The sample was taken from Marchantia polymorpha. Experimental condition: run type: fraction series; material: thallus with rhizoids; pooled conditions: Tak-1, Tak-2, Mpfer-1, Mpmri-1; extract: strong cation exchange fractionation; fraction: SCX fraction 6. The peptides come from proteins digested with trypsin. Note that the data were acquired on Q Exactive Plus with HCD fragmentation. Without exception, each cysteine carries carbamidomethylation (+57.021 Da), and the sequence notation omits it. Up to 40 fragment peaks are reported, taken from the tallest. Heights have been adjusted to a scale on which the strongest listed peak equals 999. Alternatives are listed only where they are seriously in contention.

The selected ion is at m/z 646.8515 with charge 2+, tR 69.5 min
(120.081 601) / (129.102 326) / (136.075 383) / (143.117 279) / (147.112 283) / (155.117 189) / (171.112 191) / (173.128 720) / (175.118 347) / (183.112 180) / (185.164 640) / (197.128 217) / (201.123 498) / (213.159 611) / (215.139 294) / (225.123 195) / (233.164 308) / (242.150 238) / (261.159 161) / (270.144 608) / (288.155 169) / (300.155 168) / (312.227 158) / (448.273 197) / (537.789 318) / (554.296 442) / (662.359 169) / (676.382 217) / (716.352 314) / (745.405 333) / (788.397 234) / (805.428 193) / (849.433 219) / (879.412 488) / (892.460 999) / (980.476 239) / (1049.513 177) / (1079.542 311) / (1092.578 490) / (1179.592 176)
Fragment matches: 129.102 [y1-H2O], 147.112 [y1], 173.128 [a2], 183.112 [b2-H2O], 201.123 [b2], 270.144 [b3-H2O], 288.155 [b3], 448.273 [y4], 537.789 [y10-H2O^2], 676.382 [y6], 788.397 [y7-NH3], 805.428 [y7], 892.460 [y8], 1092.578 [y10]
ID: LSSLSEEVSTLK - 99%
Precursor error: +1.0 ppm; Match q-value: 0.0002; Precursor neutral mass: 1291.688 Da; Order not shown by the fragments: L1-S2, E7-V8, S9-L11